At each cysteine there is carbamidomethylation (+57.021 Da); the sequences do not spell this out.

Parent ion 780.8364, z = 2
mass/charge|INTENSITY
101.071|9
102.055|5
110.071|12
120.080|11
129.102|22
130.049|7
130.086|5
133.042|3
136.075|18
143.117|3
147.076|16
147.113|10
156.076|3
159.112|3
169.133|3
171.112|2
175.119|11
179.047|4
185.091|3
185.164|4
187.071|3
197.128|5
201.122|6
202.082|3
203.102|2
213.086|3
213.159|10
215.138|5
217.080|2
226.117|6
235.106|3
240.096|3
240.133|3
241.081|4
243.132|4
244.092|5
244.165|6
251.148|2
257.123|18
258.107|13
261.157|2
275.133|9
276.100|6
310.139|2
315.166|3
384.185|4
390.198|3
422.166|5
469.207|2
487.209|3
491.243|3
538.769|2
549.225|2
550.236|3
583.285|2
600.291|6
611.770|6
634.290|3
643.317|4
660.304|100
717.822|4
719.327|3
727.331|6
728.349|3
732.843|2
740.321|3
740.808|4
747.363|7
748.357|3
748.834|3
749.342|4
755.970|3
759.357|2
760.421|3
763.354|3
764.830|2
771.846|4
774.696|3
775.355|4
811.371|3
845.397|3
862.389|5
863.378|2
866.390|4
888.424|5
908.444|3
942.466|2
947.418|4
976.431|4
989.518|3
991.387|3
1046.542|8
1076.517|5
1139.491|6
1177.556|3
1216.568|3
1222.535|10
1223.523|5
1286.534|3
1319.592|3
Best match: KENDLFDNYM[Oxidation]QQ
Match probability: 0.99
PTMs: oxidation on M10; Formula: C66H97N17O25S; Calculated mass: 1559.6562 Da; Bonds covered: 8 of 11; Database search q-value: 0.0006; Measured neutral mass: 1559.658 Da; Peptide ends: one end was not made by the enzyme; Stretches of unproven order: K1-D4
Annotated peaks:
- y1, 147.076
- y2, 275.133
- y3, 422.166
- b4, 487.209
- b5, 600.291
- b6, 747.363
- b7, 862.389
- b8, 976.431
- b9, 1139.491
- b10, 1286.534
- y1-NH3, 130.049
- y2-H2O, 257.123
- y2-NH3, 258.107
- b2-H2O, 240.133
- b4-H2O, 469.207
- b10-CH4SO, 1222.535
- precursor-CH4SO 2+, 748.834
- Q immonium, 101.071
- E immonium, 102.055
- F immonium, 120.080
- Y immonium, 136.075
- precursor-CH4SO 2+ M+1, 749.342

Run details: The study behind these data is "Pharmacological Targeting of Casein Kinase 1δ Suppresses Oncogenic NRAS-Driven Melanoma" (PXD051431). The biological material was derived from Homo sapiens. Experimental condition: material: cells; treatment: bait: FLAG-S-USP46; extract: tandem affinity purification (anti-FLAG then S-protein). Digestion: trypsin. The instrument was Q Exactive, and the fragmentation method was HCD.